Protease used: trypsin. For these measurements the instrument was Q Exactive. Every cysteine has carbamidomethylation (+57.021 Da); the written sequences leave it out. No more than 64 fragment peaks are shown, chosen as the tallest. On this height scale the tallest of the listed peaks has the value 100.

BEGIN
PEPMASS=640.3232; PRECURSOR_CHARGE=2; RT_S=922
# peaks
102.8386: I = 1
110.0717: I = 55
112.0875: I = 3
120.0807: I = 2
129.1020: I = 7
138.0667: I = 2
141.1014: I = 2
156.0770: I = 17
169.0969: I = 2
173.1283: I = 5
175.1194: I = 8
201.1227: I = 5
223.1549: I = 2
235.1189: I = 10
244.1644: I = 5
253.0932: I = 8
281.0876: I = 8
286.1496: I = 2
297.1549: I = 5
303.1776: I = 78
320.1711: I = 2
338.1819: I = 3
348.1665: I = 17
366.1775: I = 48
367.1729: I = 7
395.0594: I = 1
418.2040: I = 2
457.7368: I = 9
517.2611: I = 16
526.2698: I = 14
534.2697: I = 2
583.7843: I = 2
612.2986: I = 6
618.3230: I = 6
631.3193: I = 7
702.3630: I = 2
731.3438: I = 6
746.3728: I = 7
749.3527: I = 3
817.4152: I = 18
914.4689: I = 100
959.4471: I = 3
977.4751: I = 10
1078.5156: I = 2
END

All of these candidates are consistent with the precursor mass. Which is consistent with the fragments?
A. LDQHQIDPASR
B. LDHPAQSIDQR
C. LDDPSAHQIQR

Choose B, LDHPAQSIDQR. b and y ions that find a matching peak: 3 for A, 14 for B and 5 for C.

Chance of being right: 0.99
Assignments: 110.0717 (imm(H)) | 112.0875 (imm(R-NH3)) | 141.1014 (int PA-CO) | 169.0969 (int PA) | 175.1194 (y1) | 201.1227 (a2) | 235.1189 (int HP) | 253.0932 (int DH) | 286.1496 (y2-NH3) | 297.1549 (int PAQ) | 303.1776 (y2) | 338.1819 (a3) | 348.1665 (b3-H2O) | 366.1775 (b3) | 418.2040 (y3) | 457.7368 (y8++) | 517.2611 (y9-H2O++) | 526.2698 (y9++) | 534.2697 (b5) | 583.7843 (y10++) | 612.2986 (int PAQSID) | 618.3230 (y5) | 631.3193 (precursor-H2O++) | 731.3438 (b7-H2O) | 746.3728 (y6) | 749.3527 (b7) | 817.4152 (y7) | 914.4689 (y8) | 959.4471 (b9-H2O) | 977.4751 (b9)